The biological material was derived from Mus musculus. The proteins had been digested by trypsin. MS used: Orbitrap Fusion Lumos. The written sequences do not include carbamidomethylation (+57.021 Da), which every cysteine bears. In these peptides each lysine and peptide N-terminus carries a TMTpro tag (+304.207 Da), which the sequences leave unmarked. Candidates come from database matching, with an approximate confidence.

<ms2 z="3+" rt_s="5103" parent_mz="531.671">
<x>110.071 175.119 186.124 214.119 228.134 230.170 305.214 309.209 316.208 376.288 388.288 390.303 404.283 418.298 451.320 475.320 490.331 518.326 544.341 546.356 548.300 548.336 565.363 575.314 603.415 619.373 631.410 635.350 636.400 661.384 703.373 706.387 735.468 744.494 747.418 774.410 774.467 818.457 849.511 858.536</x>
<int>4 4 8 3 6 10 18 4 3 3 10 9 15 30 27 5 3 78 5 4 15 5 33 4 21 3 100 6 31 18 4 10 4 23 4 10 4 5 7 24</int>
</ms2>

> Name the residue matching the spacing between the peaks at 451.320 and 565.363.
The difference is 114.043, which corresponds to asparagine (N), residue mass 114.043.

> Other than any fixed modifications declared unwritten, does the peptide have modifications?
No, there is none to report.

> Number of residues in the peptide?
9 amino acid residues.

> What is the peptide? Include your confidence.
VNIINVANK
Confidence: high, 99%

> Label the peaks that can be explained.
451.320: y1
565.363: y2
636.400: y3
735.468: y4
849.511: y5
404.283: b1
518.326: b2
631.410: b3
744.494: b4
858.536: b5
548.336: y2-NH3
619.373: y3-NH3
376.288: a1
490.331: a2
603.415: a3
186.124: int NV-CO
214.119: int NV
228.134: int NI
305.214: intact tag

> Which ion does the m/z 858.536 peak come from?
Identity of m/z 858.536: b5 - the first 5 residues (VNIIN), charge 1+.

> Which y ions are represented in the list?
y1, y2, y3, y4 and y5.

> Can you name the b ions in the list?
b1, b2, b3, b4 and b5.